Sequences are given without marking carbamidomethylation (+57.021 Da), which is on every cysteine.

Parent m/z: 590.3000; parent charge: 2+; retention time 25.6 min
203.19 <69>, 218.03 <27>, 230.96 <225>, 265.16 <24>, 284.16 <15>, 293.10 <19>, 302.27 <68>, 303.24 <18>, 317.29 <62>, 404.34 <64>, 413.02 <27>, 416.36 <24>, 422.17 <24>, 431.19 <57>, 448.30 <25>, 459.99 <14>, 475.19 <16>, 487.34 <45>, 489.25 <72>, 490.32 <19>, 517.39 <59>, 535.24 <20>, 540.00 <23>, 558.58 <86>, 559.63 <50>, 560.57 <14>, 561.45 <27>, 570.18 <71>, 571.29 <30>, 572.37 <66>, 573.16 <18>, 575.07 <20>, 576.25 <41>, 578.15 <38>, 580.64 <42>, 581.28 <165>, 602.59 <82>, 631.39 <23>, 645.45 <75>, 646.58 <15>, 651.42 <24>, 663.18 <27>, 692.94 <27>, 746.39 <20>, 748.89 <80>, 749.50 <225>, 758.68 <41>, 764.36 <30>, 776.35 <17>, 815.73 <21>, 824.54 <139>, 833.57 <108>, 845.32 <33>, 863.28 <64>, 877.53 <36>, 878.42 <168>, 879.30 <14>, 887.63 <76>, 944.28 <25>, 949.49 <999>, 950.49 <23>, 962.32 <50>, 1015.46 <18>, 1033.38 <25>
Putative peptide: TEAEFDAVVAK
ID confidence: 99%
Formula: C52H82N12O19 | Calculated mass: 1178.5819 Da | Error: +3.0 ppm | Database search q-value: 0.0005 | Neutral mass: 1178.585 Da
Assignments: 218.03: y2, 317.29: y3, 416.36: y4, 487.34: y5, 602.59: y6, 749.50: y7, 878.42: y8, 949.49: y9, 230.96: b2, 302.27: b3, 431.19: b4, 578.15: b5, 764.36: b7, 863.28: b8, 962.32: b9, 1033.38: b10, 746.39: b7-H2O, 845.32: b8-H2O, 203.19: a2, 581.28: parent-H2O²⁺, 879.30: y8 iso1, 950.49: y9 iso1

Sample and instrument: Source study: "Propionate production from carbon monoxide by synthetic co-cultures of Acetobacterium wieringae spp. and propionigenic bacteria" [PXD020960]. The study's record names Acetobacterium wieringae and Anaerotignum neopropionicum DSM 3847. Experimental condition: strain: Acetobacterium wieringae strain JM + Anaerotignum neopropionicum DSM 3847; material: cell pellet; treatment: carbon monoxide with 20 mM acetate; medium: basal medium with 1 mM formate, 0.1 g/L yeast extract, 20 mM acetate, CO/N2/CO2 (50:30:20) headspace; time: day 15; extract: SDS lysate, in-gel trypsin digest; fraction: gel slice 3. Digestion of the proteins employed trypsin. Instrument: LTQ Orbitrap (fragmentation by CID). Fragment m/z values are accurate only to about 0.5.